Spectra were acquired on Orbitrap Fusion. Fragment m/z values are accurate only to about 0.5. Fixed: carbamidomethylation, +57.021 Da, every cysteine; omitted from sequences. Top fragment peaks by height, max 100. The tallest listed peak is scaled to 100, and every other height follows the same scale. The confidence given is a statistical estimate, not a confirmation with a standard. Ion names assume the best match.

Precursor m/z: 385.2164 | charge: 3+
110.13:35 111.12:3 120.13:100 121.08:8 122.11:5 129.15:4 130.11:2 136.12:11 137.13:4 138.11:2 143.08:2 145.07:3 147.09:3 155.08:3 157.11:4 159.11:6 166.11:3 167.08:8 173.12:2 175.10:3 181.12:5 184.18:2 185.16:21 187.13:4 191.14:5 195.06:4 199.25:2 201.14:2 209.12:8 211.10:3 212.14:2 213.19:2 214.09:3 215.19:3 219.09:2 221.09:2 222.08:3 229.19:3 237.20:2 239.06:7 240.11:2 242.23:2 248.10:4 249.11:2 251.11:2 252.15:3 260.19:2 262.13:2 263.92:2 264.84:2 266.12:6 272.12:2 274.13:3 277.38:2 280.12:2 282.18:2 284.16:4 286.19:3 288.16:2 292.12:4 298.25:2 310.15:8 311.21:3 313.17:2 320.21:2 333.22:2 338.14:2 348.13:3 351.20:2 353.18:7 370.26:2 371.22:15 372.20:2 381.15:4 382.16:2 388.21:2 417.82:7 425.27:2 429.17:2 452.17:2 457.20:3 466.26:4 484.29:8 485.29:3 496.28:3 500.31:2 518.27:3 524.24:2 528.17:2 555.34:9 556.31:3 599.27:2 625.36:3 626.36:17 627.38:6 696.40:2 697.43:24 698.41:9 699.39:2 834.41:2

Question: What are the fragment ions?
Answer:
110.13	H immonium
120.13	F immonium
167.08	y1-H2O
185.16	y1
191.14	a2
201.14	b2-H2O
219.09	b2
284.16	y2
292.12	a3
320.21	b3
353.18	y3-H2O
371.22	y3
372.20	y3 13C
457.20	b4
466.26	y4-H2O
484.29	y4
528.17	b5
555.34	y5
556.31	y5 13C
599.27	b6
626.36	y6
627.38	y6 13C
697.43	y7
698.41	y7 13C

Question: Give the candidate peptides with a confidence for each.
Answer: FATHAAALSVR[Label:13C(6)15N(4)] (99%)

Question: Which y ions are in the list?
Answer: y1, y2, y3, y4, y5, y6 and y7.

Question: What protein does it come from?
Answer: Splicing factor, proline- and glutamine-rich (SFPQ, P23246), residues 366 to 376.